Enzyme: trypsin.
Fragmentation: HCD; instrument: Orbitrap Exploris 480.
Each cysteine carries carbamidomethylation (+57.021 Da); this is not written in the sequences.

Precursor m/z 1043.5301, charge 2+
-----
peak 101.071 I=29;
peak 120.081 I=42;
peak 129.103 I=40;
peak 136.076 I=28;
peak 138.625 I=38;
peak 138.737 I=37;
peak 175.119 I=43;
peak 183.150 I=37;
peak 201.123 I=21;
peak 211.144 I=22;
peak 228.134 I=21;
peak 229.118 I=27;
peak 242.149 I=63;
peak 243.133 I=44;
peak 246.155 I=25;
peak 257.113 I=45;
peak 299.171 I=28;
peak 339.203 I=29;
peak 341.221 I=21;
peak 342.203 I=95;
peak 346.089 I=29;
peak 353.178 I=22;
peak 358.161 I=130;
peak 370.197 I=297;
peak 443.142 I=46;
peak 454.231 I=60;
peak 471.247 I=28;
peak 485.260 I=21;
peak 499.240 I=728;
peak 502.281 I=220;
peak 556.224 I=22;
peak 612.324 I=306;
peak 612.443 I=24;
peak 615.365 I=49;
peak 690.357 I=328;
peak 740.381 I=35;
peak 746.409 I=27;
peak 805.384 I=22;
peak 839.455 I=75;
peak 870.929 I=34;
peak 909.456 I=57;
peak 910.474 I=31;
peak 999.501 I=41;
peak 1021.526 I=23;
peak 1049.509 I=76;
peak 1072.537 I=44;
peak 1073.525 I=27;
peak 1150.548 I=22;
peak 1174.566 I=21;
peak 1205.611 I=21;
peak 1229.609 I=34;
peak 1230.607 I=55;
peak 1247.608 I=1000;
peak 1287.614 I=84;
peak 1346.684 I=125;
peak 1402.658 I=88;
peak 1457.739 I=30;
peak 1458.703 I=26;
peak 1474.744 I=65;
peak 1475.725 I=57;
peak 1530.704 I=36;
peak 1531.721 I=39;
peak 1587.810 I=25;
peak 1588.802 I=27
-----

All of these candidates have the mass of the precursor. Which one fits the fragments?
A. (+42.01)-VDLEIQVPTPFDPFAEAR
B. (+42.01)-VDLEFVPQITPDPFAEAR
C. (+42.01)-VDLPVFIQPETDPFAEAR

Choose A, (+42.01)-VDLEIQVPTPFDPFAEAR. The number of matched b and y ions is 16 for A, 8 for B and 6 for C.

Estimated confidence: secure
Matched peaks: 101.071: immonium Q; 120.081: immonium F; 175.119: y1+; 228.134: internal QV; 229.118: a2+; 242.149: internal IQ; 243.133: internal LE; 246.155: y2+; 257.113: b2+; 341.221: internal IQV; 342.203: a3+; 358.161: internal DLE; 370.197: b3+; 471.247: a4+; 499.240: b4+; 612.324: b5+; 690.357: y6+; 740.381: b6+; 805.384: y7+; 839.455: b7+; 1049.509: y9+; 1150.548: y10+; 1229.609: y11-H2O+; 1247.608: y11+; 1346.684: y12+; 1474.744: y13+; 1475.725: b13-H2O+; 1587.810: y14+; 1588.802: y14+ 13C